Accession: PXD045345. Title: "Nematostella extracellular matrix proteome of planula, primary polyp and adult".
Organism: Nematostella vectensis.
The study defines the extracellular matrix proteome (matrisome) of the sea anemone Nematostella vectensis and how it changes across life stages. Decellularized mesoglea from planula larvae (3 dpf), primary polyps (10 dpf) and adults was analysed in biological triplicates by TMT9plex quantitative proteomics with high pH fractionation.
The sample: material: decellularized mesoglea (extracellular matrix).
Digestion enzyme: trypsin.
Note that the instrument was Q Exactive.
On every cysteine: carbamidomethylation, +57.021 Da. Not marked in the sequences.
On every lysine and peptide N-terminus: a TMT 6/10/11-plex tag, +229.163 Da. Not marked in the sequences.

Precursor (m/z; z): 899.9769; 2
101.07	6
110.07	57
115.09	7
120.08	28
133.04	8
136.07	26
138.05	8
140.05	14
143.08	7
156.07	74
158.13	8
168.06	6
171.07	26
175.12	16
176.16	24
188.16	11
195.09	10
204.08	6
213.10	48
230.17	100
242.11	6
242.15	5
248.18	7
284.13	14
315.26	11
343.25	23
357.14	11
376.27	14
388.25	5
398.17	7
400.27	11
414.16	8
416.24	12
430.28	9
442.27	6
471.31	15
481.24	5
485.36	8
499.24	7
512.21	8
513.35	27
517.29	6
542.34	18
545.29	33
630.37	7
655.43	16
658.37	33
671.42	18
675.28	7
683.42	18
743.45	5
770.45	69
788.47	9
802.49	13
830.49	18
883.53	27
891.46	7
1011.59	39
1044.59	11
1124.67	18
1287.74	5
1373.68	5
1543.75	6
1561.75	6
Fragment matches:
  156.07 y1
  213.10 y2
  284.13 y3
  398.17 y4
  512.21 y5
  675.28 y6
  343.25 b1
  471.31 b2
  542.34 b3
  655.43 b4
  770.45 b5
  883.53 b6
  1011.59 b7
  1124.67 b8
  1287.74 b9
  195.09 y2-H2O
  315.26 a1
  891.46 precursor-NH3^2+
  242.15 internal-IQ
  101.07 immonium Q
  110.07 immonium H
  136.07 immonium Y
  230.17 tag ion
Top candidate: IQALDIQLYNNAGH - 0.99
Mods: only the fixed ones | Formula: C77[13C]4H128N21[15N]O24 | Calculated mass: 1797.9576 Da | Precursor error: -10.2 ppm | Intensity explained: 56% | Bond coverage: 13 of 13 | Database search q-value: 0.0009 | Organism: Nematostella vectensis | Precursor neutral mass: 1797.939 Da | Termini: one end was not made by the enzyme